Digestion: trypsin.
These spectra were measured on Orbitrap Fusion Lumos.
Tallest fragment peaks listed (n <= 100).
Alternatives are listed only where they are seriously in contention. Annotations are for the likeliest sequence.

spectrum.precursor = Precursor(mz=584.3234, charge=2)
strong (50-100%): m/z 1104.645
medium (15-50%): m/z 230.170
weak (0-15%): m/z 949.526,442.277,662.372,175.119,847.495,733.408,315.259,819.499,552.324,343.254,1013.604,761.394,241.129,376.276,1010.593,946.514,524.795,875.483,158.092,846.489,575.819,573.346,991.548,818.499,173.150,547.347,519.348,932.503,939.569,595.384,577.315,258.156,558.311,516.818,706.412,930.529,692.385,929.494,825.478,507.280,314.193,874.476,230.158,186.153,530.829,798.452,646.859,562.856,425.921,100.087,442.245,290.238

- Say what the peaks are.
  [(158.092, "y1-NH3"), (175.119, "y1"), (230.170, "whole tag"), (258.156, "y2-CH4SO"), (315.259, "a1"), (343.254, "b1"), (442.277, "y4-CH4SO"), (519.348, "a3"), (547.347, "b3"), (552.324, "p-CH4SO++"), (662.372, "b4"), (733.408, "b5"), (761.394, "y7-CH4SO"), (818.499, "a6"), (846.489, "b6")]

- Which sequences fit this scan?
  1. [TMT6plex]-IGFDAIM[Oxidation]R [0.99]